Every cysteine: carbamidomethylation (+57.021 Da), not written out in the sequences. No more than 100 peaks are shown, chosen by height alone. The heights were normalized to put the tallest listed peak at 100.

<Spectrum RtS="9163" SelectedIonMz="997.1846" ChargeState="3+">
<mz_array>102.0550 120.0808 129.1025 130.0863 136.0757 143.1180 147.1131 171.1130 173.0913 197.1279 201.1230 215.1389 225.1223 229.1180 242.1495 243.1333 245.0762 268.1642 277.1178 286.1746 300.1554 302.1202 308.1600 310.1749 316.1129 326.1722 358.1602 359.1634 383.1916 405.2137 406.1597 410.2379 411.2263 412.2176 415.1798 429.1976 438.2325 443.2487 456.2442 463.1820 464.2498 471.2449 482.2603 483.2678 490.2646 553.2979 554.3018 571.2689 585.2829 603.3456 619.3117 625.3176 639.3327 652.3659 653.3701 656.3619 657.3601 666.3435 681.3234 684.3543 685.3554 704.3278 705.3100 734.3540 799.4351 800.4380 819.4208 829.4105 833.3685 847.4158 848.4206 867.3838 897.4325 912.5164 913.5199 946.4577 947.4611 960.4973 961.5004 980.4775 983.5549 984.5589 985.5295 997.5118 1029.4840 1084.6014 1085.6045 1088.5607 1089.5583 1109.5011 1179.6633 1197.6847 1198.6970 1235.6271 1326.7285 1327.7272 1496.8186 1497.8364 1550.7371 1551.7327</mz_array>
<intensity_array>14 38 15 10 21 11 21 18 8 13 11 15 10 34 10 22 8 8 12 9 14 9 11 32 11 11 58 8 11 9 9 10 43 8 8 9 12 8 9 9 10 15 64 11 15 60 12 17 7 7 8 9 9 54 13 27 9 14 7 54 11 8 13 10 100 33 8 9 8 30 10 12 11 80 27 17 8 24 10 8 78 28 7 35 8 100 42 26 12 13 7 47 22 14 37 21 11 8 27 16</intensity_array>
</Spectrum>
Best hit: LDELGGVYLQFEEGLELTALFVAATYK
Match confidence: confident, 99%
Precursor error: -1.8 ppm | Cleavages seen: 22 of 26 | Protein match: Dolichyl-diphosphooligosaccharide--protein glycosyltransferase subunit 2 (Rpn2, Q9DBG6) | Protein positions: 191-217 | Organism: Mus musculus | Precursor neutral mass: 2988.532 Da
Assigned peaks: 147.1131 = y1 +K; 310.1749 = y2 +Y; 411.2263 = y3 +T; 482.2603 = y4 +A; 553.2979 = y5 +A; 652.3659 = y6 +V; 799.4351 = y7 +F; 912.5164 = y8 +L; 983.5549 = y9 +A; 1084.6014 = y10 +T; 1197.6847 = y11 +L; 1326.7285 = y12 +E; 229.1180 = b2 +LD; 358.1602 = b3 +E; 471.2449 = b4 +L; 585.2829 = b6 +GG; 684.3543 = b7 +V; 847.4158 = b8 +Y; 960.4973 = b9 +L; 1088.5607 = b10 +Q; 1235.6271 = b11 +F; 1550.7371 = b14 +EEG; 129.1025 = y1-H2O; 130.0863 = y1-NH3; 464.2498 = y4-H2O; 666.3435 = b7-H2O; 829.4105 = b8-H2O; 201.1230 = a2; 443.2487 = a4; 656.3619 = a7; 819.4208 = a8; 143.1180 = internal-LG-CO; 171.1130 = internal-LG; 173.0913 = internal-TA; 197.1279 = internal-LT-H2O; 215.1389 = internal-LT; 225.1223 = internal-EL-H2O; 242.1495 = internal-LQ; 243.1333 = internal-EL; 245.0762 = internal-DE; 268.1642 = internal-LTA-H2O; 277.1178 = internal-FE; 286.1746 = internal-LTA; 300.1554 = internal-ELG; 316.1129 = internal-EEG; 405.2137 = internal-YLQ; 406.1597 = internal-FEE; 415.1798 = internal-DELG; 429.1976 = internal-EEGL; 463.1820 = internal-FEEG; 102.0550 = imm(E); 120.0808 = imm(F); 136.0757 = imm(Y); 359.1634 = b3 iso1; 483.2678 = y4 iso1; 554.3018 = y5 iso1; 653.3701 = y6 iso1; 657.3601 = a7 iso1; 685.3554 = b7 iso1; 800.4380 = y7 iso1; 848.4206 = b8 iso1; 913.5199 = y8 iso1; 961.5004 = b9 iso1; 984.5589 = y9 iso1; 1085.6045 = y10 iso1; 1089.5583 = b10 iso1; 1198.6970 = y11 iso1; 1327.7272 = y12 iso1; 1551.7327 = b14 iso1

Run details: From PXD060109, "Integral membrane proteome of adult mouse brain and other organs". Origin (species): Mus musculus. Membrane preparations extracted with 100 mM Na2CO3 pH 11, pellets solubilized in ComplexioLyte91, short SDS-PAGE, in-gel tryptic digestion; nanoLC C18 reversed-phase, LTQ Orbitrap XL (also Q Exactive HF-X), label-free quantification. Sample conditions: genotype: wild type; material: lung; extract: integral membrane fraction (carbonate-extracted); time: adult. The protein sample was treated with trypsin for digestion.